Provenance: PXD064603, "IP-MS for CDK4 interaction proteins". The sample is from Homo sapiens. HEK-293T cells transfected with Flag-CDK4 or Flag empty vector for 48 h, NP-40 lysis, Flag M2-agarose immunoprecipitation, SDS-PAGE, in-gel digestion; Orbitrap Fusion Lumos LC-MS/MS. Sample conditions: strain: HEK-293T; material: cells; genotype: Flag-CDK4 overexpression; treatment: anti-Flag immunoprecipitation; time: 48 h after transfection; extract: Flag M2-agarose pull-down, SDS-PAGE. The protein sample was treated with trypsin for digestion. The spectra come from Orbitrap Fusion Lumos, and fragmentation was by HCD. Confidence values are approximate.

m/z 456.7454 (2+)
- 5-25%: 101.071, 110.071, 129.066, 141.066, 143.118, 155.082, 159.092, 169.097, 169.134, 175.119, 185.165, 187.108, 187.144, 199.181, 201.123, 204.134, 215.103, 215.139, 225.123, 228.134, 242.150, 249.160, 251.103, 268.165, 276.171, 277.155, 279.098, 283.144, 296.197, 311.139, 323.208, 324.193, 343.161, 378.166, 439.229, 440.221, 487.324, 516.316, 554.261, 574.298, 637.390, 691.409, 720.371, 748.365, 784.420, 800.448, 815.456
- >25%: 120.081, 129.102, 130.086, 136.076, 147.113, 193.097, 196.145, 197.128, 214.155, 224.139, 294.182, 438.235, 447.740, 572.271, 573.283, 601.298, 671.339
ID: QLVDYFK (prob. 0.99)
Modified residues: none; Bonds covered: 5 of 6; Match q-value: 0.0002; From protein: FERM, ARHGEF and pleckstrin domain-containing protein 2 (FARP2, O94887); Taxon: Homo sapiens; Neutral mass: 911.476 Da; Residues whose order the peaks leave open: D4-Y5
Peak labels: y1+ 147.113; y2+ 294.182; y4+ 572.271; y5+ 671.339; y6+ 784.420; b2+ 242.150; y1-H2O+ 129.102; y1-NH3+ 130.086; y2-H2O+ 276.171; y2-NH3+ 277.155; y3-NH3+ 440.221; y4-H2O+ 554.261; b2-H2O+ 224.139; b2-NH3+ 225.123; b3-H2O+ 323.208; b3-NH3+ 324.193; b4-H2O+ 438.235; b5-H2O+ 601.298; b6-H2O+ 748.365; a1+ 101.071; a2+ 214.155; parent-H2O++ 447.740; internal-VD-CO 187.108; internal-VD 215.103; internal-DY-CO 251.103; internal-DY 279.098; internal-YF-CO 283.144; internal-YF 311.139; internal-VDY 378.166; Imm-F 120.081; Imm-Y 136.076